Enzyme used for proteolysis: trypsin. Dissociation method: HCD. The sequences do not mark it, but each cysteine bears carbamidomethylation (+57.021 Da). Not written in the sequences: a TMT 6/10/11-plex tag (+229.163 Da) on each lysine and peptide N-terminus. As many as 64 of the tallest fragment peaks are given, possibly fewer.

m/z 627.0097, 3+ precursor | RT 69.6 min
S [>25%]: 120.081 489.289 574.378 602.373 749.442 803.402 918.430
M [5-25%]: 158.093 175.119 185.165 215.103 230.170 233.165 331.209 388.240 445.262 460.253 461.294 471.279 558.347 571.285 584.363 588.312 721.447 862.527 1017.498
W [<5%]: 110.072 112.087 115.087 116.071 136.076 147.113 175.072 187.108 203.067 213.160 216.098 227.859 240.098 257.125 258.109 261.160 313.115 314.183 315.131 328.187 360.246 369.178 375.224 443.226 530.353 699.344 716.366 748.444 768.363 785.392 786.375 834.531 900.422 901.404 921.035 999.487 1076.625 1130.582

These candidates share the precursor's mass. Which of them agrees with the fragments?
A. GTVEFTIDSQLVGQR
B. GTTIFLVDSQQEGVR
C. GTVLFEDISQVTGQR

B fits best.

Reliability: very strong, 99%
Assignments: y1 = 175.119 | y3 = 331.209 | y4 = 460.253 | y5 = 588.312 | y6 = 716.366 | y7 = 803.402 | y8 = 918.430 | y9 = 1017.498 | y10 = 1130.582 | b2 = 388.240 | b3 = 489.289 | b4 = 602.373 | b5 = 749.442 | b6 = 862.527 | b8 = 1076.625 | y1-NH3 = 158.093 | y3-NH3 = 314.183 | y4-NH3 = 443.226 | y5-NH3 = 571.285 | y6-NH3 = 699.344 | y7-H2O = 785.392 | y7-NH3 = 786.375 | y8-H2O = 900.422 | y8-NH3 = 901.404 | y9-H2O = 999.487 | b3-H2O = 471.279 | b4-H2O = 584.363 | a2 = 360.246 | a3 = 461.294 | a4 = 574.378 | a5 = 721.447 | a6 = 834.531 | internal-DS-CO = 175.072 | internal-LV-CO = 185.165 | internal-VD-CO = 187.108 | internal-DS = 203.067 | internal-LV = 213.160 | internal-VD = 215.103 | internal-SQ = 216.098 | internal-IF-CO = 233.165 | internal-QE-H2O = 240.098 | internal-QQ = 257.125 | internal-QE = 258.109 | internal-IF = 261.160 | internal-QEG = 315.131 | internal-LVD = 328.187 | imm. R-NH3 = 112.087 | imm. F = 120.081 | cleaved tag = 230.170